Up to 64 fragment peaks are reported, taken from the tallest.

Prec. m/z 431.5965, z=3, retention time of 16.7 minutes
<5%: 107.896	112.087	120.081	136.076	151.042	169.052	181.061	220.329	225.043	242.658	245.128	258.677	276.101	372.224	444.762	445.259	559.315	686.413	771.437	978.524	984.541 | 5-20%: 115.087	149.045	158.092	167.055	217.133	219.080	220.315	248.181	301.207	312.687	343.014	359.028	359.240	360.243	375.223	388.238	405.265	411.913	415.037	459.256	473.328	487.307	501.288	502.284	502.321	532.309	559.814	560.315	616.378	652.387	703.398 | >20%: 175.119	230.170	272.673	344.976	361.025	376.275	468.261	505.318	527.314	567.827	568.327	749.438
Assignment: [+229.1629]-ASRPFEK[+229.1629]
Confidence in the match: secure, 99%
Mods: a TMT 6/10/11-plex tag on the N-terminus and a TMT 6/10/11-plex tag on K7; Precursor error: +1.7 ppm; Cleavages seen: 6 of 6; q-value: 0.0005; Protein's organism: Oceanidesulfovibrio marinus; Measured neutral mass: 1291.768 Da
Marked peaks: 112.087 immonium R-NH3, 120.081 immonium F, 230.170 tag ion, 272.673 b3++, 301.207 b1, 312.687 b4-NH3++, 360.243 a2, 375.223 y4++, 376.275 y1, 388.238 b2, 444.762 y5-NH3++, 459.256 b6++, 487.307 y2-H2O, 505.318 y2, 527.314 b3-NH3, 652.387 y3, 749.438 y4, 771.437 b5-NH3

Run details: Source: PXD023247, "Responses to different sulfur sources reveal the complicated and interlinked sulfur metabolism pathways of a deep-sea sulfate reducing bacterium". This one is from Oceanidesulfovibrio marinus. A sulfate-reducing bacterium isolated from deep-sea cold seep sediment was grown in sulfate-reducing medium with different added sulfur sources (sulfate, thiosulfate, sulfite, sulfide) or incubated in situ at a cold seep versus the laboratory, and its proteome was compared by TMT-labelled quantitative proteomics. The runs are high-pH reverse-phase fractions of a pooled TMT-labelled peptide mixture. Proteolysis was carried out with trypsin. Acquisition: HCD on Q Exactive Plus.